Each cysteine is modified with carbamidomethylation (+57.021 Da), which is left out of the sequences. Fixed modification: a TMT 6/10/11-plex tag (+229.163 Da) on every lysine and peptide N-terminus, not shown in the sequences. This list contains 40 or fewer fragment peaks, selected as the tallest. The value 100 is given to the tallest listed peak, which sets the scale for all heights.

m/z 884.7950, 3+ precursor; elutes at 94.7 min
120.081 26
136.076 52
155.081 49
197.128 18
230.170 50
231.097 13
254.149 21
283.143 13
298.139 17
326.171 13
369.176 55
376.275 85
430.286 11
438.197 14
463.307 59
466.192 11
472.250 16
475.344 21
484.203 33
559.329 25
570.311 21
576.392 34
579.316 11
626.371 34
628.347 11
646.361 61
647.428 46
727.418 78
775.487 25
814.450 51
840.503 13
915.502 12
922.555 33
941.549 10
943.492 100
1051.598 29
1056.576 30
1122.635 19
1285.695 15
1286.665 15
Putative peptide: SIESPAEITEYFDTITYSK [99%]
Modified residues: only the fixed ones; Mass error: +0.3 ppm; Backbone bonds with an ion: 13 of 18; Measured neutral mass: 2651.363 Da
Peak identities: 120.08 is imm(F) | 136.08 is imm(Y) | 230.17 is cleaved tag | 231.10 is internal TE | 298.14 is internal PAE | 376.28 is y1+ | 430.29 is b2+ | 463.31 is y2+ | 559.33 is b3+ | 626.37 is y3+ | 628.35 is b4-H2O+ | 646.36 is b4+ | 727.42 is y4+ | 814.45 is b6+ | 840.50 is y5+ | 915.50 is a7+ | 941.55 is y6+ | 943.49 is b7+ | 1056.58 is b8+ | 1286.67 is b10+

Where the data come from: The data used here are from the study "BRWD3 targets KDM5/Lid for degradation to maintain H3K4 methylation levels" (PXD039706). The sample derives from Drosophila melanogaster. Recorded for this sample: material: embryos; time: 18-24 h after egg laying; extract: anti-HA immunoprecipitation; mixed conditions: BRWD3-HA IP and Oregon-R control IP, 3 replicates each. Proteins were digested with trypsin. Spectra were acquired by HCD fragmentation; the instrument was Orbitrap Fusion.